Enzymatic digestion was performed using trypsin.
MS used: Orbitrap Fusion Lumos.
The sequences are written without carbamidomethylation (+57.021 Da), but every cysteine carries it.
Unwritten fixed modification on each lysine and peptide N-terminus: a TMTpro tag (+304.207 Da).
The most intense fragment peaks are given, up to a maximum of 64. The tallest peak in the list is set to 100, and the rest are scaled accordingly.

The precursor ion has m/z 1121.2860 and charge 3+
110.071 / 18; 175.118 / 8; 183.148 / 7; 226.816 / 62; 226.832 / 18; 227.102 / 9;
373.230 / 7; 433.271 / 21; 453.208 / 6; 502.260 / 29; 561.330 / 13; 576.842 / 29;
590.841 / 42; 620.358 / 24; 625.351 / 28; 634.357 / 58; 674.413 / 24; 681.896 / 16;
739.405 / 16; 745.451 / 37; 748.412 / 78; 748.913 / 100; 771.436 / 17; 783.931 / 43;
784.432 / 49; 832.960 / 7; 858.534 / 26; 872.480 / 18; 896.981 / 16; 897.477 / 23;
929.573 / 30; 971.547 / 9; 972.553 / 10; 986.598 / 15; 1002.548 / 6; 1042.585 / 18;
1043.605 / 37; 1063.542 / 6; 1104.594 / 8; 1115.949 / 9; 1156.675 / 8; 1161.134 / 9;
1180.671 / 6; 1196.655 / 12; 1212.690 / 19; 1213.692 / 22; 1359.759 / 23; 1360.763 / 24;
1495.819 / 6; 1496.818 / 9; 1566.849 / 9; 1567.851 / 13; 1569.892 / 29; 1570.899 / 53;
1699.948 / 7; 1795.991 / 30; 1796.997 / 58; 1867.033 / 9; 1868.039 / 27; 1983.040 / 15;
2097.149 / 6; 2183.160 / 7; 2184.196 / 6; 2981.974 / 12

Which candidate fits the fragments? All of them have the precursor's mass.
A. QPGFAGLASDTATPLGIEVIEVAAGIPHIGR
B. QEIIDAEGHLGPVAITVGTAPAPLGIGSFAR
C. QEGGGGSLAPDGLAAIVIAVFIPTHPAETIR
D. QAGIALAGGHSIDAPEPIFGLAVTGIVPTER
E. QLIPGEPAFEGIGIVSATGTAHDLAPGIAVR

It is D, QAGIALAGGHSIDAPEPIFGLAVTGIVPTER.

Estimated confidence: 0.99
Peak annotations: y(1) +R (175.118) | y(4) +PTE (502.260) | y(7) +GIV (771.436) | y(8) +T (872.480) | y(9) +V (971.547) | y(10) +A (1042.585) | y(12) +GL (1212.690) | y(13) +F (1359.759) | y(15) +PI (1569.892) | y(17) +PE (1795.991) | y(18) +A (1867.033) | b(1) +Q (433.271) | b(3) +AG (561.330) | b(4) +I (674.413) | b(5) +A (745.451) | b(6) +L (858.534) | b(7) +A (929.573) | b(8) +G (986.598) | b(9) +G (1043.605) | b(10) +H (1180.671) | b(10) 2+ (590.841) | b(11) 2+ +S (634.357) | b(13) +ID (1495.819) | b(13) 2+ (748.412) | b(14) +A (1566.849) | b(14) 2+ (783.931) | b(16) 2+ +PE (896.981) | b(11)-H2O 2+ (625.351) | b(12)-H2O 2+ (681.896) | b(13)-H2O 2+ (739.405) | int PE (227.102) | int HSID (453.208) | H immonium (110.071) | b(13) 2+ 13C (748.913) | b(14) 2+ 13C (784.432) | b(16) 2+ 13C (897.477) | y(9) 13C (972.553) | y(12) 13C (1213.692) | y(13) 13C (1360.763) | b(13) 13C (1496.818) | b(14) 13C (1567.851) | y(15) 13C (1570.899) | y(17) 13C (1796.997)